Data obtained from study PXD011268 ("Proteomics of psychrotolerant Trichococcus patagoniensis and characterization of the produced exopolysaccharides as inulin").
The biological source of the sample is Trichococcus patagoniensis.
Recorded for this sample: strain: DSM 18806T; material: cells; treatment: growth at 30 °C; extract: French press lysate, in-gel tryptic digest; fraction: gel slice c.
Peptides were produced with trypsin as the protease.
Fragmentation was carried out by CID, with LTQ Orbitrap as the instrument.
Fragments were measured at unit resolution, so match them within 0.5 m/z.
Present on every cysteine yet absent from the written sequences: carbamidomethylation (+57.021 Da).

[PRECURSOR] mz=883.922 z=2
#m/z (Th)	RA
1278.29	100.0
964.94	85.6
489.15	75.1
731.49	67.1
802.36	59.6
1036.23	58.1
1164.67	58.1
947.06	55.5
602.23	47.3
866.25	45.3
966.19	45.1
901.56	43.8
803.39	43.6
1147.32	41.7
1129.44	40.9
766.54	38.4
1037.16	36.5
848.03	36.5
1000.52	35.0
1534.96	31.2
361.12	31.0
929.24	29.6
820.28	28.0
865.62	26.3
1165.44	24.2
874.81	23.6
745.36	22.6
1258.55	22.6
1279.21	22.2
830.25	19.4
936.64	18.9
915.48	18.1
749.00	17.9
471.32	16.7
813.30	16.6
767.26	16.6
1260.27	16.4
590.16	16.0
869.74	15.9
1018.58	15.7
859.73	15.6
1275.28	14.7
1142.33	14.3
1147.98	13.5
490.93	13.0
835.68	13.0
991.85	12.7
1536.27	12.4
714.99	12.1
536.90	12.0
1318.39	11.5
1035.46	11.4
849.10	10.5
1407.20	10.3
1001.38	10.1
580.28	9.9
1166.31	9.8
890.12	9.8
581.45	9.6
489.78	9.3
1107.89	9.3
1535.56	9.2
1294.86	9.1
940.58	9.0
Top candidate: EFTMEEVVAEIQEGR
Estimated probability: 0.99
Could also be: n/a
Modified residues: none
Chemical formula: C75H119N19O28S
Theoretical neutral mass: 1765.8193 Da
Matched intensity: 47%
Taxon: Trichococcus patagoniensis
Labelled peaks:
ion	m/z
y3	361.12
y4	489.15
b4-H2O	490.93
y5	602.23
y6	731.49
b6-H2O	749.00
b6	767.26
y7	802.36
b7	866.25
prec-H2O++	874.81
y8	901.56
y9	1000.52
y9 iso1	1001.38
b9	1036.23
b9 iso1	1037.16
y10	1129.44
b10-H2O	1147.32
y11	1258.55
b11	1278.29
b11 iso1	1279.21
b13	1535.56